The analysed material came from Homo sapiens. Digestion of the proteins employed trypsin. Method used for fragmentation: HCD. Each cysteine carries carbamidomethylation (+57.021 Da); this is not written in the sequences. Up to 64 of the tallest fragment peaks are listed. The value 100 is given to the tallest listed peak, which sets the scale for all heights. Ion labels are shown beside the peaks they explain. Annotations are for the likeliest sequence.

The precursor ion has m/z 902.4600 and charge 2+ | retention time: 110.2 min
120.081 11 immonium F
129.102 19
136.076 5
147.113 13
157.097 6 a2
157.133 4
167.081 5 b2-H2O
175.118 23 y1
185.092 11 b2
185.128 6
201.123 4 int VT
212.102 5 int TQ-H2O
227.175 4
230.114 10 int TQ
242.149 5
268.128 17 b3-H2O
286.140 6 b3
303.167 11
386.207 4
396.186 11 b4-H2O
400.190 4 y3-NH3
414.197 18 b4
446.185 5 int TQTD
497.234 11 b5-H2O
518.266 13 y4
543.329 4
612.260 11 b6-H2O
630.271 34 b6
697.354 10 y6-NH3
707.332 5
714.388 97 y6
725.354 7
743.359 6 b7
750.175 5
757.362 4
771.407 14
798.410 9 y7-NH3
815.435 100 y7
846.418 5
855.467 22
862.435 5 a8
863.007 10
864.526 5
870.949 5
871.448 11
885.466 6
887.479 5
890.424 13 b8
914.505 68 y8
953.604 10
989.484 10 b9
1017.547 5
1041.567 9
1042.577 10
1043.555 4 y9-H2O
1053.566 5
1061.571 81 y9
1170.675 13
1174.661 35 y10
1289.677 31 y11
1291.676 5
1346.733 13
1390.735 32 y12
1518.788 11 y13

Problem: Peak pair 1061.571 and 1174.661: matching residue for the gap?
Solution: The gap amounts to 113.090; the matching residue is leucine or isoleucine (L/I) at residue mass 113.084.

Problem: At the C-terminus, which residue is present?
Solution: That is arginine (R).

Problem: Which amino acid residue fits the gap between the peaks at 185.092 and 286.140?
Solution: Here the gap is 101.048, a match for threonine (T) with its residue mass of 101.048.

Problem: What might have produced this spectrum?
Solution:
#1 PSTQTDLFVTPVTNQR: 99%

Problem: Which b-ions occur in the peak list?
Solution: b2, b3, b4, b6, b7, b8 and b9.

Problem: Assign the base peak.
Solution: m/z: 815.435 | Ion: y7 | Description: the last 7 residues (TPVTNQR), charge 1+